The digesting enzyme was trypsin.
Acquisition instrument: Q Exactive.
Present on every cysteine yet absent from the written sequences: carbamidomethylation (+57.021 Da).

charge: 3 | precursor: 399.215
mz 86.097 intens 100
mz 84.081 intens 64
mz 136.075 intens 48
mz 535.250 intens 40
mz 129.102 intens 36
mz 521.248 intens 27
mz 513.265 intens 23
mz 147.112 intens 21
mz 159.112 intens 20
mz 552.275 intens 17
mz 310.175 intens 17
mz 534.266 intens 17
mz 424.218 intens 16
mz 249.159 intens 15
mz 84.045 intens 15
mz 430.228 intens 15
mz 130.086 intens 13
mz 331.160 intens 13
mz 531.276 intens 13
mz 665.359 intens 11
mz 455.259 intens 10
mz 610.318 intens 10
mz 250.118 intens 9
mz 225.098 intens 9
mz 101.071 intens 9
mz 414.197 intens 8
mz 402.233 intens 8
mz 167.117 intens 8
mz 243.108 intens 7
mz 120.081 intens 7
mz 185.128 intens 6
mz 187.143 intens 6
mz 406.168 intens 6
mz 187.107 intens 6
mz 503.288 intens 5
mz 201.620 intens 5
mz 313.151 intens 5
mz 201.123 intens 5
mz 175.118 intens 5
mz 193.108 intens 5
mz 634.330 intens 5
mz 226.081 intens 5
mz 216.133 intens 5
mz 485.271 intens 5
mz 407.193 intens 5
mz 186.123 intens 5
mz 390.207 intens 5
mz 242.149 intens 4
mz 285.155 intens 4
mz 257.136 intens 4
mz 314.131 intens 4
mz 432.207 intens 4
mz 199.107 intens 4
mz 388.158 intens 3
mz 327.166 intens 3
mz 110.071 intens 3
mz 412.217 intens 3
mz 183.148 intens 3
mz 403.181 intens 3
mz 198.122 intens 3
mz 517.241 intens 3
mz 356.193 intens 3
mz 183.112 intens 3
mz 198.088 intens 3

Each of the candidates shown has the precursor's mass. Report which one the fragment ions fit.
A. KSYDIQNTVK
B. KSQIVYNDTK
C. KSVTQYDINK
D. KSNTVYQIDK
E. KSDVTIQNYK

E, which is KSDVTIQNYK.

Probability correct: 99%
Ions assigned:
84.045: Q-NH3 immonium
84.081: K-NH3 immonium
86.097: L/I immonium
101.071: Q immonium
129.102: y1-H2O
130.086: y1-NH3
136.075: Y immonium
147.112: y1
183.112: internal-VT-H2O
198.122: b2-H2O
199.107: b2-NH3
201.123: internal-VT
216.133: b2
242.149: internal-IQ
243.108: internal-QN
257.136: b5-H2O 2+
310.175: y2
313.151: b3-H2O
314.131: b3-NH3
331.160: b3
356.193: internal-IQN
402.233: a4
403.181: internal-SDVT
406.168: internal-QNY
407.193: y3-NH3
412.217: b4-H2O
424.218: y3
430.228: b4
513.265: b5-H2O
531.276: b5
534.266: y9 2+
535.250: y4-NH3
552.275: y4
665.359: y5